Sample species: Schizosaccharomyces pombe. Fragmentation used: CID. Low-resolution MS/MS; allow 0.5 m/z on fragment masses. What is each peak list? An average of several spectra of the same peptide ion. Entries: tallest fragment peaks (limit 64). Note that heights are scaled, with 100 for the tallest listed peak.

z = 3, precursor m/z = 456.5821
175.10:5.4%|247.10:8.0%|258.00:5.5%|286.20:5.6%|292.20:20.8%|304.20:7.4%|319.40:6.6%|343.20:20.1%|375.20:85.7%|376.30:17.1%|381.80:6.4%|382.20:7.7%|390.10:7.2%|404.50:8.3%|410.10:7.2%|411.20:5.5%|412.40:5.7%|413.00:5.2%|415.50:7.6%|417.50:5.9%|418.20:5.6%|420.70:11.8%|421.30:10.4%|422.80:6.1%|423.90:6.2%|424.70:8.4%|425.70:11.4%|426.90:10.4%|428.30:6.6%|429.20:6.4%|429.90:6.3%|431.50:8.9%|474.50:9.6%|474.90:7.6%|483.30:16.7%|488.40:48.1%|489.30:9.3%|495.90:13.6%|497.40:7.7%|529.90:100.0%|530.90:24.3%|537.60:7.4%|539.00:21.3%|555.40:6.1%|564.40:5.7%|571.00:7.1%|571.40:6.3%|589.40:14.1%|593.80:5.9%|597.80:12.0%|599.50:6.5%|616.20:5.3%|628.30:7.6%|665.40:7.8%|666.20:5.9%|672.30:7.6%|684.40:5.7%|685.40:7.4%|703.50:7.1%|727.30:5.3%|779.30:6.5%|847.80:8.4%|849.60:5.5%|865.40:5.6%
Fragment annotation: 175.10 (y(1) +R); 304.20 (y(2) +E); 375.20 (y(3) +A); 488.40 (y(4) +I); 589.40 (y(5) +T); 703.50 (y(6) +N); 539.00 (y(9)^2+ +PLY); 292.20 (b(2) +YK); 665.40 (b(5) +PLY); 497.40 (b(8)^2+ +NTI); 597.80 (b(10)^2+ +AE); 685.40 (y(6)-H2O); 343.20 (y(6)-H2O^2+); 424.70 (y(7)-H2O^2+); 529.90 (y(9)-H2O^2+); 376.30 (y(3) isotope); 489.30 (y(4) isotope)
Leading candidate: YKPLYNTIAER
Probability: 0.99
Share of listed intensity explained: 52%
Stretches of unproven order: Y1-K2, P3-Y5